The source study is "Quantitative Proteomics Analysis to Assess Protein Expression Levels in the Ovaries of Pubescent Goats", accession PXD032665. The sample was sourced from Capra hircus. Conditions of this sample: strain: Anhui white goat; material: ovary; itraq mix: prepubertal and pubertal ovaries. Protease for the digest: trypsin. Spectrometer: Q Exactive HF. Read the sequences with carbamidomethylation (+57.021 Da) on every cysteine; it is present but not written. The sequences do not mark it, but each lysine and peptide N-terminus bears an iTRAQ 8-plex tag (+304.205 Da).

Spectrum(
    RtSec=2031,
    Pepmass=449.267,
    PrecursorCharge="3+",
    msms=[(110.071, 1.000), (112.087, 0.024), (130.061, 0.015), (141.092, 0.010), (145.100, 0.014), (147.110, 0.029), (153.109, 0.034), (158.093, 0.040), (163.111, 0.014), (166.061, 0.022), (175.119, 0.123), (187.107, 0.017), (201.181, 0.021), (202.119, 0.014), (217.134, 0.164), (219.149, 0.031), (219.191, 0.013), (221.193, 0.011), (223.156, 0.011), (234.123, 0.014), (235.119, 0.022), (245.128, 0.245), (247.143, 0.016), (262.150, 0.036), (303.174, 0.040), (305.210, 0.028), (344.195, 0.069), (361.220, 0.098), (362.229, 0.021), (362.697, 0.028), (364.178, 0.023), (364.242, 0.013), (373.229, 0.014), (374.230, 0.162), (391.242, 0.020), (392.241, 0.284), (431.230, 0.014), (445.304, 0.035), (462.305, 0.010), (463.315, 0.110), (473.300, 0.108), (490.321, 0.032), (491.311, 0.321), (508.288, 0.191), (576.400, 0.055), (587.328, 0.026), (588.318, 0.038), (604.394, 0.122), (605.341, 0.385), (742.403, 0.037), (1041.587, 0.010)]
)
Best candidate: SVIHPFVSR, very high
Elemental formula: C55[13C]7H100N17[15N]O15
Share of listed intensity explained: 83%
Bond coverage: 8 of 8
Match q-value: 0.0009
Measured neutral mass: 1344.779 Da
Order not fixed by the main ion series: none
Marked peaks:
* 110.071 = immonium H
* 112.087 = immonium R-NH3
* 158.093 = y1-NH3
* 175.119 = y1
* 187.107 = internal VS
* 219.149 = internal FV-CO
* 235.119 = internal HP
* 245.128 = y2-NH3
* 247.143 = internal FV
* 262.150 = y2
* 303.174 = y5 2+
* 305.210 = tag ion
* 344.195 = y3-NH3
* 361.220 = y3
* 362.229 = b4-H2O 2+
* 362.697 = y6-H2O 2+
* 392.241 = b1
* 431.230 = internal PFVS
* 463.315 = a2
* 473.300 = b2-H2O
* 491.311 = b2
* 508.288 = y4
* 576.400 = a3
* 587.328 = y5-H2O
* 588.318 = y5-NH3
* 604.394 = b3
* 605.341 = y5
* 742.403 = y6